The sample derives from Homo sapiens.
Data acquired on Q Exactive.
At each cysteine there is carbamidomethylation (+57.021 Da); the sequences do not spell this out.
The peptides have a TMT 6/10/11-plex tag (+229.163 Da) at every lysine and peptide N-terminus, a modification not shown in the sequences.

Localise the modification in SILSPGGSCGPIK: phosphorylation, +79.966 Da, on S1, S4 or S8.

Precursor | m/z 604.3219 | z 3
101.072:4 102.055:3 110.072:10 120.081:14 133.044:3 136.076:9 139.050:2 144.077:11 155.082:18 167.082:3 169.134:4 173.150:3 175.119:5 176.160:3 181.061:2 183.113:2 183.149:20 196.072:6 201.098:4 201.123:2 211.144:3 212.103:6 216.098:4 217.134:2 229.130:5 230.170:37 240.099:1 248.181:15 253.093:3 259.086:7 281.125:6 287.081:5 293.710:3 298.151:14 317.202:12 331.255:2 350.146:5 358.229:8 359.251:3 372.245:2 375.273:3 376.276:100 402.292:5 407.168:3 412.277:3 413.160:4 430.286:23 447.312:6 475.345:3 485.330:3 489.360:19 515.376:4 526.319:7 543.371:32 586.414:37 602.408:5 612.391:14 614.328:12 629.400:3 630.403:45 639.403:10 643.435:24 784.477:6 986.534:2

A fit to b4+ at 630.403 and b6+ at 784.477 is obtained with S8 and not with S4. When tested against b2+ at 430.286, b3+ at 543.371 and b4+ at 630.403, the placement at S8 holds and the placement at S1 does not. The position is S8, as in SILSPGGS[Phospho]CGPIK.

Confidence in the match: 98%
Annotated peaks: immonium C(cam) 133.044 | int(PG) 155.082 | int(LS-H2O) 183.113 | int(PI-CO) 183.149 | int(LS) 201.123 | int(PI) 211.144 | int(PGG) 212.103 | whole tag 230.170 | y3++ 293.710 | b1+ 317.202 | y1-NH3+ 359.251 | y1+ 376.276 | a2+ 402.292 | b2-H2O+ 412.277 | b2+ 430.286 | y2+ 489.360 | a3+ 515.376 | b3+ 543.371 | y3+ 586.414 | a4+ 602.408 | b4-H2O+ 612.391 | b4+ 630.403 | y4+ 643.435 | b6+ 784.477 | y8-H3PO4+ 986.534